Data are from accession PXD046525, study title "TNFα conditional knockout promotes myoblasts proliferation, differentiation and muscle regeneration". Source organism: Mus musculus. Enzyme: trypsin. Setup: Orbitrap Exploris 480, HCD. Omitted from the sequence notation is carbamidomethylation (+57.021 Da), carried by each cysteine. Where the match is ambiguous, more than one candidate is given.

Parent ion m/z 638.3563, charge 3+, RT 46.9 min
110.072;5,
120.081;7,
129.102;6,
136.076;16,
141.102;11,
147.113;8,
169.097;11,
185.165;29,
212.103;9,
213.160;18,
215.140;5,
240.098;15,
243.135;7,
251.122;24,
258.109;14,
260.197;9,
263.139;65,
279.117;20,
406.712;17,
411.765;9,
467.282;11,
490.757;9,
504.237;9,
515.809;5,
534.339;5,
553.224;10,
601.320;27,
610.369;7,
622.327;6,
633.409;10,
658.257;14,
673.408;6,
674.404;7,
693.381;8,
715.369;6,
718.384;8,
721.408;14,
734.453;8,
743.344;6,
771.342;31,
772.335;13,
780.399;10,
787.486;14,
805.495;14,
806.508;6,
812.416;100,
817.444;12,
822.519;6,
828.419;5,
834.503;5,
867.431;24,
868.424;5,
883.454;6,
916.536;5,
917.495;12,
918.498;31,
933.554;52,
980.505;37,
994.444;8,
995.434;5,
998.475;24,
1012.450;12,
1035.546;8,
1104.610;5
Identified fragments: 147.113 y1, 260.197 y2, 601.320 y5, 715.369 y6, 812.416 y7, 406.712 y7++, 883.454 y8, 980.505 y9, 490.757 y9++, 213.160 b2, 534.339 b5, 633.409 b6, 734.453 b7, 805.495 b8, 933.554 b9, 467.282 b9++, 515.809 b10++, 129.102 y1-H2O, 787.486 b8-H2O, 185.165 a2, 141.102 internal PA-CO, 169.097 internal PA, 212.103 internal PN, 553.224 internal PNPED, 110.072 immonium H
Sequence: VILAHVTAQPAPNPEDLK
Confidence in the match: 0.99
Other candidates: n/a
Formula: C86H141N23O26
Theoretical neutral mass: 1912.0418 Da
Backbone bonds with an ion: 12 of 17
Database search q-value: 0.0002
Protein: Alpha-2-macroglobulin (A2M, Q7SIH1)
Protein positions: 1249-1266
Observed mass: 1912.047 Da
Stretches of unproven order: V1-I2, L3-H5, P14-D16